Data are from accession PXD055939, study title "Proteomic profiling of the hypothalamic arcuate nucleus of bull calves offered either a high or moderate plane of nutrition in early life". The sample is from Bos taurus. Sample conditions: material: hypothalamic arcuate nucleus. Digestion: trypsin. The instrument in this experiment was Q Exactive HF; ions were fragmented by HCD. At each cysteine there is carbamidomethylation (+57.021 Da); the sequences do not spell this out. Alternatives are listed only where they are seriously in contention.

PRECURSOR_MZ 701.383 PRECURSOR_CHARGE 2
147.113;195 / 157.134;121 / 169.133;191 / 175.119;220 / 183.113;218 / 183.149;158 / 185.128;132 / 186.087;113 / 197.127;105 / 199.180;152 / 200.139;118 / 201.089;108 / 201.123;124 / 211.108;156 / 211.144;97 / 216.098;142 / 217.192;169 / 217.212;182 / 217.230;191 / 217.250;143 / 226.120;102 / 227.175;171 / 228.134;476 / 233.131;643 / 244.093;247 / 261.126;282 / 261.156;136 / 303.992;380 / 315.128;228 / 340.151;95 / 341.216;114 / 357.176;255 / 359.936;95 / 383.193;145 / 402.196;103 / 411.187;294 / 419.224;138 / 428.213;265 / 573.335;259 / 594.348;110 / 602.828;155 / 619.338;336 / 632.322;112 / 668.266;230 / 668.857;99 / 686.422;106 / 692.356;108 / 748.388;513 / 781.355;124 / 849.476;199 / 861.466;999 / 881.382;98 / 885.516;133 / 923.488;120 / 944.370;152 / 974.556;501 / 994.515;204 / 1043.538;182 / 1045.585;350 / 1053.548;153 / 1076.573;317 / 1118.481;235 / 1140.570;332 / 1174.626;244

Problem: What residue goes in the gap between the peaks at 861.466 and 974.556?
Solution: Measured gap 113.090 versus residue mass 113.084: a match to leucine or isoleucine (L/I).

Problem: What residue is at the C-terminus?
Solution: Lysine, K.

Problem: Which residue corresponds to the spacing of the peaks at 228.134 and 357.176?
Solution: The spacing comes out at 129.042. That corresponds to glutamate (E), residue mass 129.043.

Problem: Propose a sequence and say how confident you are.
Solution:
1. LNEALLESINSAK, probability 0.99

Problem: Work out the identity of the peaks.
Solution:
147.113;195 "y1" / 157.134;121 "n/a" / 169.133;191 "n/a" / 175.119;220 "n/a" / 183.113;218 "n/a" / 183.149;158 "n/a" / 185.128;132 "n/a" / 186.087;113 "n/a" / 197.127;105 "n/a" / 199.180;152 "n/a" / 200.139;118 "a2" / 201.089;108 "n/a" / 201.123;124 "y2-NH3" / 211.108;156 "b2-NH3" / 211.144;97 "n/a" / 216.098;142 "n/a" / 217.192;169 "n/a" / 217.212;182 "n/a" / 217.230;191 "n/a" / 217.250;143 "n/a" / 226.120;102 "n/a" / 227.175;171 "n/a" / 228.134;476 "b2" / 233.131;643 "n/a" / 244.093;247 "n/a" / 261.126;282 "n/a" / 261.156;136 "n/a" / 303.992;380 "n/a" / 315.128;228 "int. NEA" / 340.151;95 "b3-NH3" / 341.216;114 "n/a" / 357.176;255 "b3" / 359.936;95 "n/a" / 383.193;145 "n/a" / 402.196;103 "y4-NH3" / 411.187;294 "b4-NH3" / 419.224;138 "y4" / 428.213;265 "b4" / 573.335;259 "n/a" / 594.348;110 "n/a" / 602.828;155 "n/a" / 619.338;336 "y6" / 632.322;112 "n/a" / 668.266;230 "n/a" / 668.857;99 "n/a" / 686.422;106 "n/a" / 692.356;108 "n/a" / 748.388;513 "y7" / 781.355;124 "n/a" / 849.476;199 "n/a" / 861.466;999 "y8" / 881.382;98 "n/a" / 885.516;133 "n/a" / 923.488;120 "n/a" / 944.370;152 "n/a" / 974.556;501 "y9" / 994.515;204 "n/a" / 1043.538;182 "n/a" / 1045.585;350 "y10" / 1053.548;153 "n/a" / 1076.573;317 "n/a" / 1118.481;235 "n/a" / 1140.570;332 "n/a" / 1174.626;244 "y11"

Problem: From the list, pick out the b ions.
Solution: b2, b3 and b4.